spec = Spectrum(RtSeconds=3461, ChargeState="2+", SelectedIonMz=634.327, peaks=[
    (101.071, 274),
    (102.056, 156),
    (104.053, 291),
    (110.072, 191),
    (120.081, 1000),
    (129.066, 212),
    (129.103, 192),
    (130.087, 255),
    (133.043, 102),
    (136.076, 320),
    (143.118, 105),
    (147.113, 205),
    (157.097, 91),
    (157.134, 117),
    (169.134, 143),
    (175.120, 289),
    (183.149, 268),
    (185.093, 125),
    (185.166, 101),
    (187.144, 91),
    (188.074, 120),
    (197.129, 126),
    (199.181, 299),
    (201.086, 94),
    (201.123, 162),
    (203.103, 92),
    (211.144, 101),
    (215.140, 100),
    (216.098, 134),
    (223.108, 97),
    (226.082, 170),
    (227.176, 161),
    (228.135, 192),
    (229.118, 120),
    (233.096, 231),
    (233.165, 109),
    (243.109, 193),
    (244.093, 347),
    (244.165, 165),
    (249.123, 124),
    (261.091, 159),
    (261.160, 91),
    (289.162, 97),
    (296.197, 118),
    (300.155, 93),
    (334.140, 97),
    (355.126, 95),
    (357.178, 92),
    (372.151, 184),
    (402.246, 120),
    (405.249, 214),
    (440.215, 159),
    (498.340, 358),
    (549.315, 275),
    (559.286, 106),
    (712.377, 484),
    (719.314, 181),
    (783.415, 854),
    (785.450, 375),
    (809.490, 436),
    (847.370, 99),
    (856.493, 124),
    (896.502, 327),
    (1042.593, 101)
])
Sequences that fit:
1. GANELAYFLNR (99%)
Molecular formula: C57H86N16O17; Intensity explained: 40%; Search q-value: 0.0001; Neutral mass: 1266.639 Da; Residues whose order the peaks leave open: G1-A2
Marked peaks: immonium F = 120.081, y6 = 783.415, y5 = 712.377, y7 = 896.502, immonium Y = 136.076, y1 = 175.120, y4 = 549.315, a2 = 101.071, b2 = 129.066, b3 = 243.109, b4 = 372.151, b3-NH3 = 226.082, immonium E = 102.056, y3 = 402.246, y2 = 289.162, b4-NH3 = 355.126, int NEL = 357.178

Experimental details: Digestion enzyme: trypsin. Peptide fragmentation: HCD.